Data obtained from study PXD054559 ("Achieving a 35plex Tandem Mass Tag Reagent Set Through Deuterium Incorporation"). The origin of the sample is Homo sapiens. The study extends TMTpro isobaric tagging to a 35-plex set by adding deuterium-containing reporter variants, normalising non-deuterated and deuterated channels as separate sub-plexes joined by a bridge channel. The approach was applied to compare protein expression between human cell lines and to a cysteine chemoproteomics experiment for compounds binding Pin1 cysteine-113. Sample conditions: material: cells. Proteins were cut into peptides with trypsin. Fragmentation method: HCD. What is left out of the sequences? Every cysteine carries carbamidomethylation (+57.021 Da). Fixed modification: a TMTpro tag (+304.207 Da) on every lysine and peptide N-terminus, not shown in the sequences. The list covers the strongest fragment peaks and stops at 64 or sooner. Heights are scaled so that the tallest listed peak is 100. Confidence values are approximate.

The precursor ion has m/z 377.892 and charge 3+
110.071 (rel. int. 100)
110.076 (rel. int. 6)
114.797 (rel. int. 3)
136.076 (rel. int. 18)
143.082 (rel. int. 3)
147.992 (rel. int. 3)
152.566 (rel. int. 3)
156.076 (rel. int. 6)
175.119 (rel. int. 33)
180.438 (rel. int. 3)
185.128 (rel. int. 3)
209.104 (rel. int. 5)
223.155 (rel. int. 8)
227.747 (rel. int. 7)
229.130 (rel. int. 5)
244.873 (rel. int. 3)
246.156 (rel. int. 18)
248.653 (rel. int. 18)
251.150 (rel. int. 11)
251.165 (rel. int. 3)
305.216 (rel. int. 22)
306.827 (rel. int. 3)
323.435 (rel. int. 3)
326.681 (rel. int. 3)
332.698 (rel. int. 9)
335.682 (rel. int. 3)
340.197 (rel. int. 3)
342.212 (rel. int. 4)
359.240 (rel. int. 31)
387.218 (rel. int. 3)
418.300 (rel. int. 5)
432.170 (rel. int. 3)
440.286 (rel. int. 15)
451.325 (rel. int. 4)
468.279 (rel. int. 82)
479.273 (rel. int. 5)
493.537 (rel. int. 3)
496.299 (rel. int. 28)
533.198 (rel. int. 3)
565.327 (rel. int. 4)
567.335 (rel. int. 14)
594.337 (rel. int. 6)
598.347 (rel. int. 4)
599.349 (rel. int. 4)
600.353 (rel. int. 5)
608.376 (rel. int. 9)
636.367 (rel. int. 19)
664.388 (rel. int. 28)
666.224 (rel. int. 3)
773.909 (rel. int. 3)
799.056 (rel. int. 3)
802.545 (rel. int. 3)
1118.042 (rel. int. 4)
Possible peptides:
1. YPAHLAR - 0.99
Modified residues: only the fixed ones
Chemical formula: C46[13C]7H83N13[15N]2O12
Calculated mass: 1130.6521 Da
Intensity explained: 82%
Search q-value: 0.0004
From protein: dCTP pyrophosphatase 1 (DCTPP1, Q9H773)
Location: 129-135
Species: Homo sapiens
Precursor neutral mass: 1130.654 Da
Residues whose order the peaks leave open: none
Ion assignments: 110.07 immonium H, 136.08 immonium Y, 175.12 y1, 185.13 int(LA), 209.10 int(AH), 223.16 int(HL-CO), 229.13 y2-NH3, 246.16 y2, 248.65 y4++, 251.15 int(HL), 305.22 intact tag, 332.70 y6++, 342.21 y3-NH3, 359.24 y3, 387.22 b4++, 440.29 a1, 468.28 b1, 479.27 b6++, 496.30 y4, 565.33 b2, 567.34 y5, 608.38 a3, 636.37 b3, 664.39 y6